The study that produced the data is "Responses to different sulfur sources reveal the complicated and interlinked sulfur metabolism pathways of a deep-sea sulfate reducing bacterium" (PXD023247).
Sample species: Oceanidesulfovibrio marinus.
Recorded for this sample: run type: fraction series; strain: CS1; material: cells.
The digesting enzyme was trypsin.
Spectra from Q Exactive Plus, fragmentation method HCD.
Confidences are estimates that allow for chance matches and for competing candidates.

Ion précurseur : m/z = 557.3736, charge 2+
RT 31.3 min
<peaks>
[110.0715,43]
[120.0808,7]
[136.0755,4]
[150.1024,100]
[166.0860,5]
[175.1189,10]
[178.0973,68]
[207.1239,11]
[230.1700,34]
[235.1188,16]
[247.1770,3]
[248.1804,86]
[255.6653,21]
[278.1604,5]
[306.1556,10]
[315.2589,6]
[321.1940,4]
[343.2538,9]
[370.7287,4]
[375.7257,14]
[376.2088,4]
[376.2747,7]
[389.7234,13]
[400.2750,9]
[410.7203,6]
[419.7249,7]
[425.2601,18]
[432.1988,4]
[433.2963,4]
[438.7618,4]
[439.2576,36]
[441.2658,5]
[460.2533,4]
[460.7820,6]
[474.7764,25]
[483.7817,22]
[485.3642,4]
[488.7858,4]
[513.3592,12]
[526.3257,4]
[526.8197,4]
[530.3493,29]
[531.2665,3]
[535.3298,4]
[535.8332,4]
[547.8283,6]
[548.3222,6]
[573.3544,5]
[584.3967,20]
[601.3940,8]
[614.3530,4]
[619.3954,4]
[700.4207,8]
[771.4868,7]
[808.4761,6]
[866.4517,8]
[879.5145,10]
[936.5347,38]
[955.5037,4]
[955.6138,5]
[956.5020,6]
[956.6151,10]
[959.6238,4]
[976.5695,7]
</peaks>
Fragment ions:
  376.2747 y1
  433.2963 y2
  530.3493 y3
  771.4868 y6
  343.2538 b1
  400.2750 b2
  513.3592 b3
  584.3967 b4
  315.2589 a1
  485.3642 a3
  230.1700 tag ion
Peptide call: [TMT6plex]-LGLAPGK[TMT6plex] 0.90
Mods: a TMT 6/10/11-plex tag on the N-terminus and a TMT 6/10/11-plex tag on K7
Error: +0.3 ppm
Explained intensity: 16%
Bond coverage: 6 of 6
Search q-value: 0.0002
Measured neutral mass: 1112.733 Da